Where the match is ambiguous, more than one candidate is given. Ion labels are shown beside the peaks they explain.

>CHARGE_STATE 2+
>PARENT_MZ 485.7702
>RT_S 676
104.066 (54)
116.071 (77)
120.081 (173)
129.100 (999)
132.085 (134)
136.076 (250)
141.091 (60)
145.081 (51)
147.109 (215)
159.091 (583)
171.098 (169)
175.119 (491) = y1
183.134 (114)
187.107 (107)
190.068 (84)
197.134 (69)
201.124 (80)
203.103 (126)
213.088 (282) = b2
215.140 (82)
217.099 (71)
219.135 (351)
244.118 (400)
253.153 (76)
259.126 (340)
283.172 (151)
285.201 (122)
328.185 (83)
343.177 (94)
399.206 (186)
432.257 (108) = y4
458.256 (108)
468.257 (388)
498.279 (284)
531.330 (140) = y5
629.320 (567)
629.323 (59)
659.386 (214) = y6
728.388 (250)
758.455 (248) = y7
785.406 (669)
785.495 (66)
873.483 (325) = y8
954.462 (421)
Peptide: PDVQVSGIR [high, 99%]
Modified residues: none; Theoretical neutral mass: 969.5243 Da; Precursor mass error: +1.5 ppm; Share of listed intensity explained: 18%; Backbone bonds with an ion: 6 of 8; Measured neutral mass: 969.526 Da; Peptide ends: one end was not made by the enzyme

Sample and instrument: Peptides were produced with trypsin as the protease.